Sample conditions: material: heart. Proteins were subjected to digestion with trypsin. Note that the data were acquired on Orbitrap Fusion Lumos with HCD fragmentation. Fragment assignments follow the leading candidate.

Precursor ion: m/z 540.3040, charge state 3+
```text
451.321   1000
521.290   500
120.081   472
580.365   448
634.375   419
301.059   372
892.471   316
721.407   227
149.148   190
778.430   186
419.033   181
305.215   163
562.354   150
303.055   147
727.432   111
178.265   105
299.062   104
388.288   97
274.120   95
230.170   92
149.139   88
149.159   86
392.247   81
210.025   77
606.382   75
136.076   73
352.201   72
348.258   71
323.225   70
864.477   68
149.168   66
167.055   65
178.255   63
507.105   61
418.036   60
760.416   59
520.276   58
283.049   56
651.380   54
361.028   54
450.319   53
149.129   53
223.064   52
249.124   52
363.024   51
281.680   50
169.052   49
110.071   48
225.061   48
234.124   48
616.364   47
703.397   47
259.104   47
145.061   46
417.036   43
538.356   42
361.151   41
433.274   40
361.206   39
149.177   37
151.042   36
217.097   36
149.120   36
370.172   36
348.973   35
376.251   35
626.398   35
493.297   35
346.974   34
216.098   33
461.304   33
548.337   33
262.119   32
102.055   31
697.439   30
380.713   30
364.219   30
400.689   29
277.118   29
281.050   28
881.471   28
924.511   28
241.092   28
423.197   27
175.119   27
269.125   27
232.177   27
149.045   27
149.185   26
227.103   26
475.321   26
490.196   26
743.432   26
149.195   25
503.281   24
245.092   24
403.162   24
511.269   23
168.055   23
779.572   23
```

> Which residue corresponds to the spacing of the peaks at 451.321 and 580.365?
Between the peaks lies a gap of 129.044, matching glutamate (E), for which the residue mass is 129.043.

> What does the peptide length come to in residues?
Its length is 9 residues.

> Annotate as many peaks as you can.
ion	m/z
imm(E)	102.055
imm(F)	120.081
internal SG	145.061
internal NF-CO	234.124
internal SGN-H2O	241.092
internal FE-CO	249.124
internal SGN	259.104
internal NF	262.119
internal FE	277.118
y2-H2O 2+	281.680
cleaved tag	305.215
y3 2+	364.219
b1	392.247
y1	451.321
a2	493.297
b2-H2O	503.281
b2	521.290
y2-H2O	562.354
y2	580.365
a3	606.382
b3-H2O	616.364
b3	634.375
b4-H2O	703.397
b4	721.407
y3	727.432
b5-H2O	760.416
b5	778.430
a6	864.477
y5-NH3	881.471
b6	892.471

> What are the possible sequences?
(tmtpro)-SELSGNFEK(tmtpro)
Match confidence: 99%
Also possible: none in contention

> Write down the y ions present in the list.
y1, y2 and y3.

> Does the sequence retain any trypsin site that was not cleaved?
Zero.

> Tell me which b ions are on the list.
b1, b2, b3, b4, b5 and b6.

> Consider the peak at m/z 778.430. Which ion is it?
m/z 778.430 corresponds to b5, i.e. the first 5 residues (SELSG), charge 1+.